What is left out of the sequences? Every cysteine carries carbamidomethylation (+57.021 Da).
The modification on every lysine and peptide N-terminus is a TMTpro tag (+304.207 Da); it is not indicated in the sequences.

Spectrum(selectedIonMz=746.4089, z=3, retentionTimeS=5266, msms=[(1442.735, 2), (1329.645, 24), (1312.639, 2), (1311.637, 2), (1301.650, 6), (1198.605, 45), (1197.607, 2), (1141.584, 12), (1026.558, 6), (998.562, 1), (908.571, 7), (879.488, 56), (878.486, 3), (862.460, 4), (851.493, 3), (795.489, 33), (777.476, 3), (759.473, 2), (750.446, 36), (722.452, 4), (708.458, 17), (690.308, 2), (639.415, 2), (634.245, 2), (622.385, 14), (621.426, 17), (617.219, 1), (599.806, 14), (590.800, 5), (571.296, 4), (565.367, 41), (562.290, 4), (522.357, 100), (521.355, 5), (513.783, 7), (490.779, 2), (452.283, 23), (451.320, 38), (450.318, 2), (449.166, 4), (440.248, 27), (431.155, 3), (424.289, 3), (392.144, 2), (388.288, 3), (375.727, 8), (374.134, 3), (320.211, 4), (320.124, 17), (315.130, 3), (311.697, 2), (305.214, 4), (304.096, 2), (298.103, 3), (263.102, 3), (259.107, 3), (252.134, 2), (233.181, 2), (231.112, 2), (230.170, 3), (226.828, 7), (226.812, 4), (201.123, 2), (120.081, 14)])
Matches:
1) FIGQEFDGMISSVAK (confident)
Elemental formula: C89[13C]14H163N19[15N]4O29S
Theoretical neutral mass: 2236.2059 Da
Error: -0.5 ppm
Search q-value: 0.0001
Residues the ladder does not order: none
Marked peaks: y(1) = 451.320; y(2) = 522.357; y(3) = 621.426; y(4) = 708.458; y(5) = 795.489; y(6) = 908.571; b(1) = 452.283; b(2) = 565.367; b(3) = 622.385; b(4) = 750.446; b(5) = 879.488; b(6) = 1026.558; b(7) = 1141.584; b(8) = 1198.605; b(9) = 1329.645; b(10) = 1442.735; y(5)-18 = 777.476; b(5)-17 = 862.460; b(9)-18 = 1311.637; a(1) = 424.289; a(4) = 722.452; a(5) = 851.493; a(6) = 998.562; a(9) = 1301.650; internal-IS = 201.123; internal-FD = 263.102; internal-DGM = 304.096; internal-GQE = 315.130; internal-FDG = 320.124; internal-EFD-18 = 374.134; internal-EFD = 392.144; internal-EFDG = 449.166; imm F = 120.081; intact tag = 305.214; b(9)-18 M+1 = 1312.639

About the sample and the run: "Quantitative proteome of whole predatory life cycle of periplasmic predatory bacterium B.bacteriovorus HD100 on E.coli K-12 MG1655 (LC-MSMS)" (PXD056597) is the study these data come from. Derived from Bdellovibrio bacteriovorus HD100. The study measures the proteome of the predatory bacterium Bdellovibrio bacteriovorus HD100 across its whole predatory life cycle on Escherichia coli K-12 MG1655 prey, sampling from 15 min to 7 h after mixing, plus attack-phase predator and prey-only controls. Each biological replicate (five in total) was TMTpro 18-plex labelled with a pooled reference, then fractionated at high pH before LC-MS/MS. Conditions of this sample: strain: HD100 and K-12 MG1655; material: cell pellet; genotype: wild type; medium: Ca/HEPES buffer. The digestion used trypsin. Instrument used: Orbitrap Fusion Lumos.